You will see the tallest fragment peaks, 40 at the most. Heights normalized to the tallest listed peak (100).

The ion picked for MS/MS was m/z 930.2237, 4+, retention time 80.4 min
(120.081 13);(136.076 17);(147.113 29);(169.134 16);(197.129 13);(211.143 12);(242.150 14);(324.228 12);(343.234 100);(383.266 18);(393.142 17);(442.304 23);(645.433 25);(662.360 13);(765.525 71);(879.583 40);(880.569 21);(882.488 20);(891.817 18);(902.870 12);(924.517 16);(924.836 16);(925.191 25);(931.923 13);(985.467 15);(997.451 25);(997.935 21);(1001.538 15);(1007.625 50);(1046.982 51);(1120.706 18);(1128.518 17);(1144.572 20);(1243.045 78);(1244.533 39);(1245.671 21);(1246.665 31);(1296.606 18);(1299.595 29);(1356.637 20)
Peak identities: [(120.081, "immonium F"), (136.076, "immonium Y"), (147.113, "y1"), (169.134, "int(VP-28)"), (197.129, "int(VP)"), (211.143, "int(PL)"), (242.150, "int(LQ)"), (324.228, "int(PLL)"), (343.234, "y3"), (383.266, "y7^2"), (393.142, "int(YND)"), (442.304, "y4"), (765.525, "y7"), (931.923, "b18^2"), (997.451, "b19^2"), (1007.625, "y9"), (1046.982, "b20^2"), (1120.706, "y10"), (1128.518, "b21^2"), (1243.045, "b23^2"), (1299.595, "b24^2")]
Call: YPLFASGSDDGSVIVC[+57.0215]HGMVYNDLLQNPLLVPVK
Estimated probability: 0.90
Other possibilities: none in contention
Modifications: carbamidomethylation on C16; Calculated monoisotopic mass: 3716.8582 Da; Precursor error: +2.0 ppm; Bonds covered: 11 of 33; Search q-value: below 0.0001; Protein: Ribosome biogenesis protein BOP1 (BOP1, Q14137); Protein positions: 675-708; Observed mass: 3716.866 Da; Order not shown by the fragments: Y1-G18, N22-D23, Q26-N27, P28-L30, P32-V33

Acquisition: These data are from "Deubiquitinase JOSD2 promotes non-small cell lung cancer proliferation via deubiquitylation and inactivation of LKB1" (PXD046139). organism=Homo sapiens. Recorded for this sample: material: cell lysate affinity pull-down. Cleaved with trypsin. Data were collected with HCD fragmentation on Q Exactive Plus.